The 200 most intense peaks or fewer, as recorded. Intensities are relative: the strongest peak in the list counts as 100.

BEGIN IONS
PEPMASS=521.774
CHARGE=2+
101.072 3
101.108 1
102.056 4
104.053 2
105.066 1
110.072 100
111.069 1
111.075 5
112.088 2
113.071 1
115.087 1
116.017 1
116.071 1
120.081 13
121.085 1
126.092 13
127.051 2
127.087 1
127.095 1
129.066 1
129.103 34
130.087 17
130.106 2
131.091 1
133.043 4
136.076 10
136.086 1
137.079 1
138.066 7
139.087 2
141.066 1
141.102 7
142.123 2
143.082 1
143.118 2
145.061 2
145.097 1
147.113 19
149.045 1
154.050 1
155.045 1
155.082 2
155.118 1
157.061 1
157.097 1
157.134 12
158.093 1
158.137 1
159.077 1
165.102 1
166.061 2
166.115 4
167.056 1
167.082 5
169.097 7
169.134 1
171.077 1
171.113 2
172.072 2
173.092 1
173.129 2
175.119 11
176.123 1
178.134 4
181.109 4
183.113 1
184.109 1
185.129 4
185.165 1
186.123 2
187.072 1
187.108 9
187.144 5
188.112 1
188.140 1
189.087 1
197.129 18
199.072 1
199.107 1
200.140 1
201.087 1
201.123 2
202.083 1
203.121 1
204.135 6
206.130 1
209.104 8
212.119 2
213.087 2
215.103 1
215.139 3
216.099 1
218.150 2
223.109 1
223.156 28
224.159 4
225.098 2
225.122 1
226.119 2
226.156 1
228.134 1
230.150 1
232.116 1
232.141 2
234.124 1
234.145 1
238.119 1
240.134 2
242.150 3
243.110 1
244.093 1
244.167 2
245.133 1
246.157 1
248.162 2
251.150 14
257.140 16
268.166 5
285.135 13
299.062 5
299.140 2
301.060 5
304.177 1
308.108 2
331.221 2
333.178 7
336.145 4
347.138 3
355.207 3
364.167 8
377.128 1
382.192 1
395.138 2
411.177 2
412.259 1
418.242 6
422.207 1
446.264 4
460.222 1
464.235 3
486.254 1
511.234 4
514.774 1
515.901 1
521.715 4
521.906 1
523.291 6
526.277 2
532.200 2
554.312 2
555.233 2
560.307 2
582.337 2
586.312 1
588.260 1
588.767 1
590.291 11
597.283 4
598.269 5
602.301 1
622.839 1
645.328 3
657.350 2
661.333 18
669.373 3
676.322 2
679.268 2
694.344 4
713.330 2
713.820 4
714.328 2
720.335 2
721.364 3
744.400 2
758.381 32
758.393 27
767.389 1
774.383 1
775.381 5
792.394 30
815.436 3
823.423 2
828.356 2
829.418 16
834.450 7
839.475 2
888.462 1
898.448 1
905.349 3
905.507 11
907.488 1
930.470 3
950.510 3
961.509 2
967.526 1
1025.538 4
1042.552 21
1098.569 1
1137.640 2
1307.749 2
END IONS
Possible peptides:
1. HIMTNLGEK: highly likely
2. HIMTNLEGK: less likely
Modifications: none | Molecular formula: C44H75N13O14S | Theoretical neutral mass: 1041.5277 Da | Bonds covered: 7 of 8 | Taxon: Trypanosoma brucei | Measured neutral mass: 1041.533 Da | Residues whose order the peaks leave open: H1-I2
Fragment matches (top candidate): y1 147.113, y3 333.178, y4 446.264, y5 560.307, y7 792.394, b2 251.150, b3 382.192, b5 597.283, b7 767.389, y1-H2O 129.103, y1-NH3 130.087, y7-H2O 774.383, a2 223.156, internal MTN 347.138, internal IMTN 460.222, immonium K 101.108, immonium E 102.056, immonium M 104.053, immonium H 110.072, immonium H iso1 111.075, y1-H2O iso1 130.106, y1-NH3 iso1 131.091, a2 iso1 224.159

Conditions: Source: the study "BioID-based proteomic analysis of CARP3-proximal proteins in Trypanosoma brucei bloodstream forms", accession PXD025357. Sample origin: Trypanosoma brucei. Experimental condition: material: cells; time: bloodstream form. Protease used: trypsin. Spectra were acquired on Q Exactive. Charge deconvolution was applied to those fragments whose charge was readable.